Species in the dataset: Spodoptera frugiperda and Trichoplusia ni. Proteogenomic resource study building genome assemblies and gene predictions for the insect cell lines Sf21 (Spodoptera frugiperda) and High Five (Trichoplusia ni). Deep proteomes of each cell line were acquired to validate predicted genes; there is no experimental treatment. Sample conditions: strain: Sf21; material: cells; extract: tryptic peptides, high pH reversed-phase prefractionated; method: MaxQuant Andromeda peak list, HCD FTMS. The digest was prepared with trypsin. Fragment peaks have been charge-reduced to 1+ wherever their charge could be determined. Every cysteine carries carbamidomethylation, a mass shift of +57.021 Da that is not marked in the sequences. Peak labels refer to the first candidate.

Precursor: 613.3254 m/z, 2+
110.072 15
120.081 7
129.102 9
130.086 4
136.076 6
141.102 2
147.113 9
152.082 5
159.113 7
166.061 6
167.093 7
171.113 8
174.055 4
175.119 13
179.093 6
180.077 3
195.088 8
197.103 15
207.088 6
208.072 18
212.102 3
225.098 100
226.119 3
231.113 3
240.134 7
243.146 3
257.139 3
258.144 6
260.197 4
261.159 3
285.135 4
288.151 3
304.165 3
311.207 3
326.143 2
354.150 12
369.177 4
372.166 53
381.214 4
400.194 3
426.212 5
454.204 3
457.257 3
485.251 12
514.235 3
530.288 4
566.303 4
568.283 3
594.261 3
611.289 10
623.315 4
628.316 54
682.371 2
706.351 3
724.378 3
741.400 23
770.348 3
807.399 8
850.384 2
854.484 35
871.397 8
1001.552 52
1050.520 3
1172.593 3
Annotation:
110.07	imm(H)
120.08	imm(F)
175.12	y1
197.10	a2
207.09	b2-H2O
212.10	internal PN
225.10	b2
257.14	internal HF-CO
261.16	internal FL
285.14	internal HF
326.14	internal PNN
372.17	b3
400.19	y3-NH3
454.20	internal PNNQ
457.26	a4
485.25	b4
514.24	y4-NH3
611.29	y5-NH3
628.32	y5
724.38	y6-NH3
741.40	y6
854.48	y7
1001.55	y8
Matches: {"SHFLLPNNQR": "99%"}
Elemental formula: C54H84N18O15
Theoretical neutral mass: 1224.6364 Da
Cleavages seen: 5 of 9
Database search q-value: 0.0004
Neutral mass: 1224.636 Da
Residues the ladder does not order: S1-H2, P6-Q9